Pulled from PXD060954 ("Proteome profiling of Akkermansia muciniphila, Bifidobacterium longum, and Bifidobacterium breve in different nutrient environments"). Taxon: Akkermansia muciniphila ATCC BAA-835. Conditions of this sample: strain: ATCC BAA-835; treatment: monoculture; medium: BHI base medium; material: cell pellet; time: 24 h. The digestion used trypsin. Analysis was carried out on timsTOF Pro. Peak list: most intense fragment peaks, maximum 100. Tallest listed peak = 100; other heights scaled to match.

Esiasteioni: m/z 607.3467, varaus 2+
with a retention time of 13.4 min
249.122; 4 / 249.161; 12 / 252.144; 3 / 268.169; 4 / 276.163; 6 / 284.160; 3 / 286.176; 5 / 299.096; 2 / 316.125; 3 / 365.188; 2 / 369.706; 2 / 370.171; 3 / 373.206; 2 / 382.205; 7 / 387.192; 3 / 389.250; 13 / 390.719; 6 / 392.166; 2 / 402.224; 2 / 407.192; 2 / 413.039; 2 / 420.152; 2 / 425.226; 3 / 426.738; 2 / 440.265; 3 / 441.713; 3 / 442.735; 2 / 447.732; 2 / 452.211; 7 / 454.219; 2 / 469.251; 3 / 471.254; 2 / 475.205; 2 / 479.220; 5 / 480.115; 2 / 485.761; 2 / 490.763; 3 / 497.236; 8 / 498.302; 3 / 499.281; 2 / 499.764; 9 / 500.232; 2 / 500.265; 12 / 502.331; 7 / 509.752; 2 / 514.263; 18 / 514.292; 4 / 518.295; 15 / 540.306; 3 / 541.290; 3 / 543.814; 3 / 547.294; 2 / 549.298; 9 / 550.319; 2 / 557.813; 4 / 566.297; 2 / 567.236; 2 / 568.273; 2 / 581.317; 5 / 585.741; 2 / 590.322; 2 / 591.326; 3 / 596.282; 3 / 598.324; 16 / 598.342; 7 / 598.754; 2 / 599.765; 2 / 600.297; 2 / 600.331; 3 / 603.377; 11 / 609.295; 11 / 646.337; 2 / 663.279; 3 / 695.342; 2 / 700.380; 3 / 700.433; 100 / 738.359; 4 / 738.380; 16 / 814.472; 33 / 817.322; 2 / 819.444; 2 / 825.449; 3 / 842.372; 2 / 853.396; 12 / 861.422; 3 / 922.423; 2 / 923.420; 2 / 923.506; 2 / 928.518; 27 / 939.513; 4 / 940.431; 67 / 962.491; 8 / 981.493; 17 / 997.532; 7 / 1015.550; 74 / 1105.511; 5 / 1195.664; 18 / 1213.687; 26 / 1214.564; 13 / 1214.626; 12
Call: VVSNNPTLLTR [99%]
PTMs: none; Molecular formula: C52H92N16O17; Mass error: -3.1 ppm; Bond coverage: 9 of 10; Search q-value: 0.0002; Organism: Akkermansia muciniphila; Order not fixed by the main ion series: T10-R11
What each peak is:
* 700.433 = y6
* 1015.550 = y9
* 814.472 = y7
* 928.518 = y8
* 1213.687 = p
* 514.263 = b5
* 389.250 = y3
* 603.377 = y5
* 549.298 = y10-NH3^2
* 499.764 = y9-NH3^2
* 497.236 = b5-NH3
* 598.342 = p-H2O^2
* 382.205 = b4-H2O
* 502.331 = y4
* 997.532 = y9-H2O
* 276.163 = y2
* 286.176 = b3
* 268.169 = b3-H2O
* 557.813 = y10^2
* 316.125 = SNN internal
* 825.449 = b8
* 499.281 = y9-H2O^2
* 695.342 = b7-NH3